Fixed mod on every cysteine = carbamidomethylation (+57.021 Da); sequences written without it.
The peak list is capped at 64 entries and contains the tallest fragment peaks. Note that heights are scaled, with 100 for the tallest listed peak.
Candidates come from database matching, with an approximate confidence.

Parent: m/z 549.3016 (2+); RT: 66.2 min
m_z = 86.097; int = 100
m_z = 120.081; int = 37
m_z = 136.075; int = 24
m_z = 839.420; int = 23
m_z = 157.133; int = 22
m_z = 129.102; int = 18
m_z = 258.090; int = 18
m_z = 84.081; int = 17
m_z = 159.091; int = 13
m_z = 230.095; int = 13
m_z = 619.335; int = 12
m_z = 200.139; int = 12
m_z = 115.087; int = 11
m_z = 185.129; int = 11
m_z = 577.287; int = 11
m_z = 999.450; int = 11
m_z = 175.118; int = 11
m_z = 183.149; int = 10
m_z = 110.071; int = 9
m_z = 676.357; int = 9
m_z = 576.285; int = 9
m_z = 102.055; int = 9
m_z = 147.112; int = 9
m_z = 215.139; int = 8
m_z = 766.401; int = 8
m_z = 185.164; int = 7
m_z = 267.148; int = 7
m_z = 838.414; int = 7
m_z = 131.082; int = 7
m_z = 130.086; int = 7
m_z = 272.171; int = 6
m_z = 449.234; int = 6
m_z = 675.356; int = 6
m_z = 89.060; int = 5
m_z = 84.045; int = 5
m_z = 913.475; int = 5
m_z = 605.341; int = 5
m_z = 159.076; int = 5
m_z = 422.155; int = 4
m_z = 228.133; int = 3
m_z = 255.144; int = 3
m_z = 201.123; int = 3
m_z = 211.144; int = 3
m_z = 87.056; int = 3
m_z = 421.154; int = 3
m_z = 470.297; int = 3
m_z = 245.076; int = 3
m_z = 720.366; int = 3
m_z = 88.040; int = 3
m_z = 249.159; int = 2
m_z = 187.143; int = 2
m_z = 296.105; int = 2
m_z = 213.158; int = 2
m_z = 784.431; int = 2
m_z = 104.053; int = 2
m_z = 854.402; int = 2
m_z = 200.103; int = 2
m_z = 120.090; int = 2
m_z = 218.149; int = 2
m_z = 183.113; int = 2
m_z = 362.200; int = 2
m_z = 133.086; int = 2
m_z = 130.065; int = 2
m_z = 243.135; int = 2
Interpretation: AIFFGLSGTGK
Certainty: very likely
Formula: C52H80N12O14
Explained intensity: 44%
Backbone bonds with an ion: 6 of 10
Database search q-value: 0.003
Peptide ends: one end was not made by the enzyme
Order not fixed by the main ion series: A1-I2, G5-L6, G8-G10
Marked peaks: {"imm. K-NH3": 84.081, "imm. L/I": 86.097, "imm. F": 120.081, "y1-H2O": 129.102, "y1-NH3": 130.086, "y1": 147.112, "a2": 157.133, "b2": 185.129, "y4": 362.200, "y5": 449.234, "y7": 619.335, "y8": 766.401, "y9": 913.475}

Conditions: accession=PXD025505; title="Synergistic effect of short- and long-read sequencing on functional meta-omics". The sample: organism: human gut metagenome; material: feces; clinical group: healthy; extract: protein fraction from sequential DNA/RNA/protein extraction, in-gel tryptic digest. The peptides come from proteins digested with trypsin. The instrument in this experiment was Q Exactive HF.